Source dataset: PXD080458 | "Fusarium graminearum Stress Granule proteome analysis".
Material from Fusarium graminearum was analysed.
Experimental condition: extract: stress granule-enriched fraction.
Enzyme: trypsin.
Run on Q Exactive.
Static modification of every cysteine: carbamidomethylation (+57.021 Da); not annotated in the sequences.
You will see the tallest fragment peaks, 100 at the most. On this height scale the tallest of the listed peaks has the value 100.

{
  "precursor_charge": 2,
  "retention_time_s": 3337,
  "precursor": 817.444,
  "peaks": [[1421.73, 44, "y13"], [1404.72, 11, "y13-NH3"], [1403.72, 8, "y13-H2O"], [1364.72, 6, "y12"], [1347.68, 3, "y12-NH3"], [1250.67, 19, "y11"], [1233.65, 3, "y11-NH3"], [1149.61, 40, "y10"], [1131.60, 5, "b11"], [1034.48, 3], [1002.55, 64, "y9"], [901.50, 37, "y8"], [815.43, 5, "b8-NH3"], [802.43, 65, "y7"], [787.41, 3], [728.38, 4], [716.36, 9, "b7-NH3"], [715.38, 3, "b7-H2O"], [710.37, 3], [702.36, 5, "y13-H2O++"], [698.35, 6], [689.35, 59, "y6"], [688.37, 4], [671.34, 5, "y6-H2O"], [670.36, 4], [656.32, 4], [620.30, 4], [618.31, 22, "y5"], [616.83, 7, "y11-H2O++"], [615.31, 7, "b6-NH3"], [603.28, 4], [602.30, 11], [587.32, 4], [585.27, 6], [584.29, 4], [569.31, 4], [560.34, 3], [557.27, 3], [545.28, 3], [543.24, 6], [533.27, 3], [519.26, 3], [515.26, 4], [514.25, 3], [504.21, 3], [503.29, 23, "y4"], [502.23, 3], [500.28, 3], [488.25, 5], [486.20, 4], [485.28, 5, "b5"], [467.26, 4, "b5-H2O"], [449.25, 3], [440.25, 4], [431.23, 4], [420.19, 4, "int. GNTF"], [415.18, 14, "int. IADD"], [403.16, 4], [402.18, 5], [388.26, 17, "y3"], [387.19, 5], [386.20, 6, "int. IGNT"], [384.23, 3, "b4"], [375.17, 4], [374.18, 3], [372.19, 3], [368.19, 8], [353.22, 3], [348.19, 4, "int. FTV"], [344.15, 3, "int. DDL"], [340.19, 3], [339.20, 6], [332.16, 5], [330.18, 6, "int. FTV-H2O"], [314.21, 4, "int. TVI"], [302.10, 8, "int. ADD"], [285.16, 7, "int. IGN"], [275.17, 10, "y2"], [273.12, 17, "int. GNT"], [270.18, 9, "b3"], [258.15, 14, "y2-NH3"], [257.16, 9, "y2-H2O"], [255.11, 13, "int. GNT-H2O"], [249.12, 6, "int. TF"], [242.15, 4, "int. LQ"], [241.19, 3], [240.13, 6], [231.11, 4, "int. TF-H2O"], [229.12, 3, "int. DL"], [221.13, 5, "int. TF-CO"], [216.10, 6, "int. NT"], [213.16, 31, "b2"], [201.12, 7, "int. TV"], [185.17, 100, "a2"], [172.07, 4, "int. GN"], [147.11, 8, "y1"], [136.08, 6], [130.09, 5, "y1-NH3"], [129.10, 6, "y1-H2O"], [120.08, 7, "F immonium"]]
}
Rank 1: VIGNTFTVIADDLQK (0.99)
Molecular formula: C73H120N18O24
Matched intensity: 81%
Bond coverage: 13 of 14
Precursor neutral mass: 1632.873 Da